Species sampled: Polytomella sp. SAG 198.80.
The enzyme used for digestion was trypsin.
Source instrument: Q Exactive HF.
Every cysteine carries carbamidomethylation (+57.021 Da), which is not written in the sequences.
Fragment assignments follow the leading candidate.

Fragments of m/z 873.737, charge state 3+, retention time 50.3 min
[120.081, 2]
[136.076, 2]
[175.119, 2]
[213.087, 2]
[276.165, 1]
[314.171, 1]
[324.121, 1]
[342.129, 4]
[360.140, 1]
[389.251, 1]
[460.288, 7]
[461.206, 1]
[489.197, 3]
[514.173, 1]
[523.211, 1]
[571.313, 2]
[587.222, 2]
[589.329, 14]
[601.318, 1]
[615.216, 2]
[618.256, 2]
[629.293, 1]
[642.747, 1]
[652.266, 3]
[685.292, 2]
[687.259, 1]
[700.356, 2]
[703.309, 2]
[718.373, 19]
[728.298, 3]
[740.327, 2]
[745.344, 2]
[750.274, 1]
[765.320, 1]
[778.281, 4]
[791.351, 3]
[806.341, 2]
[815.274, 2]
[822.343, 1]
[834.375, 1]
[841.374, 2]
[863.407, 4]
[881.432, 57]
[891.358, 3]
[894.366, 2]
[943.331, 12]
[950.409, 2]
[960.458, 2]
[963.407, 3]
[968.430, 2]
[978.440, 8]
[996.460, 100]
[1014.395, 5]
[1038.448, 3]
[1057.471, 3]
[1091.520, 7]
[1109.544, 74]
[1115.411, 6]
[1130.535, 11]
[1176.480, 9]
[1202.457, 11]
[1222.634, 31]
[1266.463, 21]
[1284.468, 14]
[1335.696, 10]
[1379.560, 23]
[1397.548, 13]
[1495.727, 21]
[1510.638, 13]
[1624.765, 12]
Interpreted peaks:
  175.119 y_1 +R
  276.165 y_2 +T
  389.251 y_3 +L
  460.288 y_4 +A
  589.329 y_5 +E
  718.373 y_6 +E
  881.432 y_7 +Y
  996.460 y_8 +D
  1109.544 y_9 +L
  1222.634 y_10 +L
  1335.696 y_11 +L
  1495.727 y_12 +C
  1624.765 y_13 +E
  1130.535 y_18^2
  360.140 b_3 +ETE
  1284.468 b_10
  642.747 b_10^2
  1397.548 b_11 +L
  1510.638 b_12 +L
  571.313 y_5-18
  700.356 y_6-18
  978.440 y_8-18
  1091.520 y_9-18
  213.087 b_2-18
  342.129 b_3-18
  489.197 b_4-18
  652.266 b_5-18
  1266.463 b_10-18
  1379.560 b_11-18
  314.171 EAL internal
  514.173 SHEC internal
  120.081 F immonium
  136.076 Y immonium
Candidates, best first:
1. ETEFYTSHECLLLDYEEALTR | near certain
Monoisotopic mass: 2618.1846 Da; Intensity explained: 81%; Backbone bonds with an ion: 14 of 20; Observed mass: 2618.189 Da; Residues whose order the peaks leave open: E1-E3, F4-H8